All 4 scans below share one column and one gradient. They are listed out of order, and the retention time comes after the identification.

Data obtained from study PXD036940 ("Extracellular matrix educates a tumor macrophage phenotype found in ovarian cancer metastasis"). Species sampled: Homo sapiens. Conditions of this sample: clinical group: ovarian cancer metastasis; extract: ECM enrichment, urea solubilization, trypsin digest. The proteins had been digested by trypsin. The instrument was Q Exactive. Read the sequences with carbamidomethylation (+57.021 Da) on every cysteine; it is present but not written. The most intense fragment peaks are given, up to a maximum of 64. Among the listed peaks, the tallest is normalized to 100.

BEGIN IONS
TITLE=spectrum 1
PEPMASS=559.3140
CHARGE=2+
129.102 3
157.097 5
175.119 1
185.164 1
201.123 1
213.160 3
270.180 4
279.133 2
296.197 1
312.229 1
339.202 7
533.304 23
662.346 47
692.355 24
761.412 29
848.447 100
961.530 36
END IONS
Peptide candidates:
* VGLSVETERK - 99%
Explained peaks:
m/z 848.447: y7
m/z 662.346: y5
m/z 961.530: y8
m/z 761.412: y6
m/z 533.304: y4
m/z 339.202: b4-H2O
m/z 157.097: b2
m/z 270.180: b3
m/z 129.102: a2
m/z 201.123: internal LS
Retention time: 98.2 min

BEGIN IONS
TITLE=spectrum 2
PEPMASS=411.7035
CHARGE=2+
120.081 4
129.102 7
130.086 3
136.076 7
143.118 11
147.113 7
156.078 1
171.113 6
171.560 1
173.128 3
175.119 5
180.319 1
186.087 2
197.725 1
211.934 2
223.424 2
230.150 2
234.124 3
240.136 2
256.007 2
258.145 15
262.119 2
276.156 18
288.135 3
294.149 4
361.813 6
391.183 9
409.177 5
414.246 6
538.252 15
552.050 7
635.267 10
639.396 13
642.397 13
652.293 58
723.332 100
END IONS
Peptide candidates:
* VANFDEK - 99%
Explained peaks:
m/z 723.332: y6
m/z 652.293: y5
m/z 276.156: y2
m/z 538.252: y4
m/z 258.145: y2-H2O
m/z 143.118: a2
m/z 635.267: y5-NH3
m/z 391.183: y3
m/z 147.113: y1
m/z 129.102: y1-H2O
m/z 171.113: b2
m/z 120.081: imm F
m/z 130.086: y1-NH3
m/z 234.124: internal NF-CO
m/z 186.087: internal AN
m/z 262.119: internal NF
Retention time: 28.2 min

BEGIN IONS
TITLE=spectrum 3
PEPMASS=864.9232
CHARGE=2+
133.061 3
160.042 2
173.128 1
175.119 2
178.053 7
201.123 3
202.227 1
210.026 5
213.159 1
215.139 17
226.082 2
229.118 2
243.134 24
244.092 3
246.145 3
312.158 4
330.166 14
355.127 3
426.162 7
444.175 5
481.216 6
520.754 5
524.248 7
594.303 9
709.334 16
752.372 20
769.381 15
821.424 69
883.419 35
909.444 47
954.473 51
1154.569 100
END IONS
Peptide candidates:
* IESSSASLANGHTLDLN - 99%
Explained peaks:
m/z 1154.569: y11
m/z 954.473: y9
m/z 883.419: y8
m/z 243.134: b2
m/z 215.139: a2
m/z 769.381: y7
m/z 330.166: b3
m/z 312.158: b3-H2O
m/z 246.145: y2
m/z 133.061: y1
m/z 201.123: internal SL
m/z 229.118: y2-NH3
m/z 173.128: internal SL-CO
Retention time: 64.0 min

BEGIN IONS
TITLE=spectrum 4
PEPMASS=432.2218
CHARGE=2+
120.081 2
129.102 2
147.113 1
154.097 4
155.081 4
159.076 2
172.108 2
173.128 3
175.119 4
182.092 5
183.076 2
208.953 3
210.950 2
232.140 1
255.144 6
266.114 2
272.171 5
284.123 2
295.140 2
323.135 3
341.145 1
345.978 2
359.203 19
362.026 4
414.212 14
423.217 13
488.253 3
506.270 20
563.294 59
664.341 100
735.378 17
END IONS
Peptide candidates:
* QATGFSPR - 99%
Explained peaks:
m/z 664.341: y6
m/z 563.294: y5
m/z 506.270: y4
m/z 359.203: y3
m/z 735.378: y7
m/z 423.217: parent-H2O^2
m/z 255.144: y2-NH3
m/z 182.092: b2-H2O
m/z 272.171: y2
m/z 175.119: y1
m/z 120.081: imm F
m/z 172.108: a2
m/z 284.123: b3-NH3
m/z 159.076: internal TG
m/z 183.076: b2-NH3
m/z 341.145: b4-NH3
Retention time: 30.0 min